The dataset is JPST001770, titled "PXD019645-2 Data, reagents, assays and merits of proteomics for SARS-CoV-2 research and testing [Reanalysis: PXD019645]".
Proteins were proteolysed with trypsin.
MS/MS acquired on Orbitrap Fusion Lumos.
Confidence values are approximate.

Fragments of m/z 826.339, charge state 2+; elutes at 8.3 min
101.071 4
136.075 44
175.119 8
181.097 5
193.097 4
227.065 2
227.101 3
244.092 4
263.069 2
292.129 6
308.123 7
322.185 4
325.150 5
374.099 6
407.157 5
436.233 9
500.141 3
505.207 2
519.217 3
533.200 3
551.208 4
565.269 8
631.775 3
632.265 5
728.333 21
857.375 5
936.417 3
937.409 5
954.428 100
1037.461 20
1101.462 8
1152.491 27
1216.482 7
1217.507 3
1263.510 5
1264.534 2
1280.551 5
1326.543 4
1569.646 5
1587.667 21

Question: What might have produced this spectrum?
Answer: SGYQDM[Oxidation]PEYENFR, probability 0.99

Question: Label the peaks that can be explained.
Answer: 954.428 -> y7; 136.075 -> immonium Y; 1152.491 -> y9-CH4SO; 728.333 -> y5; 1037.461 -> y8-CH4SO; 436.233 -> y3; 1101.462 -> y8; 565.269 -> y4; 175.119 -> y1; 308.123 -> b3; 1216.482 -> y9; 292.129 -> int YQ; 407.157 -> int YQD; 1280.551 -> y10-CH4SO; 857.375 -> y6; 937.409 -> y7-NH3; 244.092 -> int QD; 101.071 -> immonium Q; 322.185 -> y2; 551.208 -> b5; 1326.543 -> y10-H2O; 227.101 -> int PE; 936.417 -> y7-H2O; 533.200 -> b5-H2O; 263.069 -> int DM[Oxidation]